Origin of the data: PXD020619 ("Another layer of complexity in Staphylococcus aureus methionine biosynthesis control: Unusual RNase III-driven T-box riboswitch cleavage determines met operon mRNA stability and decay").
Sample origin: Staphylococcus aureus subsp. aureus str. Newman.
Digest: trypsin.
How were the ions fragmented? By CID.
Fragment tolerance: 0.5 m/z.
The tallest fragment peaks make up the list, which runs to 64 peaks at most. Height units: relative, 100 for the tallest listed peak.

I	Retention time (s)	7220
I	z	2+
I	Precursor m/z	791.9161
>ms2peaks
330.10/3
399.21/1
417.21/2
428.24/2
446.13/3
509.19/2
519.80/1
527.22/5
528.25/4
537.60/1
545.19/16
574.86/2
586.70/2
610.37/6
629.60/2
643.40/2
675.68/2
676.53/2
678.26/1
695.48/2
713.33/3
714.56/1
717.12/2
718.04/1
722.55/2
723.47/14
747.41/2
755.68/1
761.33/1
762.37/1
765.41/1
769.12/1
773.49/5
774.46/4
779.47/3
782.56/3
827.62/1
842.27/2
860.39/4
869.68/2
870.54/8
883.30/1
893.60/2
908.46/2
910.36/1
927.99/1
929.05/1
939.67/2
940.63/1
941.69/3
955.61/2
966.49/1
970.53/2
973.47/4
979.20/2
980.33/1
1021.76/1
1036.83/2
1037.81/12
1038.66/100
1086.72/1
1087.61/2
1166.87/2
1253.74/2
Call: VDDSQPAFINDILK[Label:13C(6)15N(2)] - 99%
Mods: a heavy SILAC label on K14; Bonds covered: 7 of 13; From protein: Uncharacterized protein (NWMN_1341, A0A0H3KCR3); Residues the ladder does not order: V1-D3, N10-K14
Fragment ions: y9 (1038.66), b5 (545.19), y6 (723.47), y7 (870.54), y5 (610.37), b5-H2O (527.22), b8 (860.39), b9 (973.47), y8 (941.69), b7 (713.33), b3 (330.10), b4 (417.21), b8-H2O (842.27), y10-H2O^2+ (574.86)